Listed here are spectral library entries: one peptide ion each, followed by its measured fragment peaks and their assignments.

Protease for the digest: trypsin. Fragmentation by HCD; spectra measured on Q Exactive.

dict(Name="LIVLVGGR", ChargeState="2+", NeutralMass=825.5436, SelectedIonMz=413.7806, mz_array=[110.072, 112.087, 114.128, 115.087, 120.081, 129.102, 136.076, 157.133, 158.092, 175.119, 184.073, 185.128, 185.165, 199.180, 213.087, 213.159, 215.114, 227.175, 229.154, 232.140, 272.134, 289.161, 301.141, 303.176, 322.187, 326.172, 326.242, 344.975, 368.219, 371.201, 388.229, 416.261, 484.286, 501.314, 529.344, 583.359, 596.337, 600.382, 713.329, 713.464], intensity_array=[32, 40, 47, 36, 82, 59, 39, 67, 98, 151, 25, 34, 176, 826, 38, 172, 58, 400, 419, 26, 85, 176, 27, 88, 35, 63, 99, 139, 25, 68, 368, 103, 32, 472, 113, 34, 68, 1000, 25, 51], ion=["", "imm R-NH3", "", "", "", "", "", "", "y(1)-NH3", "y(1)", "", "", "internal IV-CO", "a(2)", "", "internal IV", "y(2)-NH3", "b(2)", "", "y(2)", "y(3)-NH3", "y(3)", "", "", "", "", "b(3)", "", "", "y(4)-NH3", "y(4)", "", "y(5)-NH3", "y(5)", "", "y(6)-NH3", "", "y(6)", "", "y(7)"])
How sure: secure